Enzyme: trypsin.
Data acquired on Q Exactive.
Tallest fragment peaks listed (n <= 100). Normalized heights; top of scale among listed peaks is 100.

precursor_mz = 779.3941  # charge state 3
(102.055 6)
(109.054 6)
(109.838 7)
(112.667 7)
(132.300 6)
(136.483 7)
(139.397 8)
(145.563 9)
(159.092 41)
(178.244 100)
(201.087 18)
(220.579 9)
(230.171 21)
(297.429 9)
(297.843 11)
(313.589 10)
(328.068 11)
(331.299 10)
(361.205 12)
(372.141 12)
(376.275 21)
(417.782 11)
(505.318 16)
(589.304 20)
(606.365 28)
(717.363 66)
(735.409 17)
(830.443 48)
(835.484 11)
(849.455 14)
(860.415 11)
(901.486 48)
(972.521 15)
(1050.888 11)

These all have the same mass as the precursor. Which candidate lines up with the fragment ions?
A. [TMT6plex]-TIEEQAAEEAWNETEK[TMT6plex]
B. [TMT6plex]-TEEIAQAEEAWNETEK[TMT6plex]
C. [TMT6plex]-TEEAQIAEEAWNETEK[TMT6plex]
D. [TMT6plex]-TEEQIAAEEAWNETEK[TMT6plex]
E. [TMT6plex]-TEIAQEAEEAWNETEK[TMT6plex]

The answer is D. Compare the matched b and y ions: 8 for A, 8 for B, 8 for C, 10 for D and 7 for E.

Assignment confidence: firm
Fragment annotation: 102.055 immonium E | 159.092 immonium W | 201.087 int(AE) | 230.171 intact tag | 376.275 y1 | 505.318 y2 | 589.304 b3 | 606.365 y3 | 717.363 b4 | 735.409 y4 | 830.443 b5 | 849.455 y5 | 901.486 b6 | 972.521 b7